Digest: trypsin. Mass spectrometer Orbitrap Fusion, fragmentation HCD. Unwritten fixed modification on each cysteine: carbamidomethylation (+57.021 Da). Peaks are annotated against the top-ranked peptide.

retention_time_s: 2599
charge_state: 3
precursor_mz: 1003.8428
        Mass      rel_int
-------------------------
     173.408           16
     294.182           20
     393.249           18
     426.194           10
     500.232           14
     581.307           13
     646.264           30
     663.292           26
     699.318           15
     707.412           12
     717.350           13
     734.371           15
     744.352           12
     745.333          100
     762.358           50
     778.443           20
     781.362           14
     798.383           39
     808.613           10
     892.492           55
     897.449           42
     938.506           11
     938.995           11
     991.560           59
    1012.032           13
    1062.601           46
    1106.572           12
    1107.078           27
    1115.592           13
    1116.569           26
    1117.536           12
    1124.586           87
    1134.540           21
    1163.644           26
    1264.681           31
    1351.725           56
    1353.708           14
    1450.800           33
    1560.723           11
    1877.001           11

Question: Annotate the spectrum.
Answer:
- y2, 294.182
- y3, 393.249
- y6, 707.412
- y7, 778.443
- y8, 892.492
- y9, 991.560
- y10, 1062.601
- y11, 1163.644
- y12, 1264.681
- y13, 1351.725
- y14, 1450.800
- y18²⁺, 938.506
- y19²⁺, 1012.032
- y22²⁺, 1124.586
- b5, 500.232
- b6, 663.292
- b7, 762.358
- b11, 1134.540
- y22-H2O²⁺, 1115.592
- b6-NH3, 646.264
- b7-H2O, 744.352
- b7-NH3, 745.333

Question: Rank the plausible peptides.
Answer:
  ANWGAYVPGAFPDNVVSTTAVNANTVVFK: very strong, 99%

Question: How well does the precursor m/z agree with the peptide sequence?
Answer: Calc. m/z 1003.8417, error +1.1 ppm.

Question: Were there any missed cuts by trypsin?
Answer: No.

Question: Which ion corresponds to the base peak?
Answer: m/z 745.333 is b7-NH3: the first 7 residues (ANWGAYV), charge 1+ after loss of ammonia.

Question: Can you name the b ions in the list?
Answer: b5, b6, b7 and b11.